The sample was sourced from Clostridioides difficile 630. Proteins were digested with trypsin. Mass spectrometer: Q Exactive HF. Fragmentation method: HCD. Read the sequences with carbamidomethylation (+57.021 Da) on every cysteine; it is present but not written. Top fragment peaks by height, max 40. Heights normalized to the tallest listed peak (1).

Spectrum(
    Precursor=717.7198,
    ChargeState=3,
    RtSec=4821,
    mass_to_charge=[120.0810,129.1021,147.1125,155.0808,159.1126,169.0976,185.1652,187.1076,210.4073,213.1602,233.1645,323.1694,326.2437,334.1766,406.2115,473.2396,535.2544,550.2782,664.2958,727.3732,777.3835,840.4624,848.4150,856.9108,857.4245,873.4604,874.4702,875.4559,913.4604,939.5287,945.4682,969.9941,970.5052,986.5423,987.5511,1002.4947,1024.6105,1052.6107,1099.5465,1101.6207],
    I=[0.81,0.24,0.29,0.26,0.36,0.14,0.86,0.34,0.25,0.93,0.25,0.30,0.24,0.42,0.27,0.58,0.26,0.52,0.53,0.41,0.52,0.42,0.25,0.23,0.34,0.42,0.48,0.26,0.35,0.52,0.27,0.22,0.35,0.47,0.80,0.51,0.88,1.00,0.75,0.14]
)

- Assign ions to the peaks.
  y1 = 147.1125 | y3 = 406.2115 | y4 = 535.2544 | y5 = 664.2958 | y6 = 777.3835 | y7 = 848.4150 | y8 = 945.4682 | y8 2+ = 473.2396 | y9 = 1002.4947 | y10 = 1099.5465 | y10 2+ = 550.2782 | y16 2+ = 856.9108 | y17 2+ = 913.4604 | y18 2+ = 969.9941 | b2 = 213.1602 | b3 = 326.2437 | b9 = 939.5287 | b10 = 1052.6107 | y1-H2O = 129.1021 | a2 = 185.1652 | a10 = 1024.6105 | internal PG = 155.0808 | internal PA = 169.0976 | internal PGPA = 323.1694

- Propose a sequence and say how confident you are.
  * VLIIGDRDGIPGPAIEECVK (99%)

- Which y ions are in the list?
  y1, y3, y4, y5, y6, y7, y8, y9, y10, y16, y17 and y18.

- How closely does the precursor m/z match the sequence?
  theoretical_mz=717.7208; error=-1.4 ppm.

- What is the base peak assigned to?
  m/z 1052.6107, ion b10, the first 10 residues (VLIIGDRDGI), charge 1+.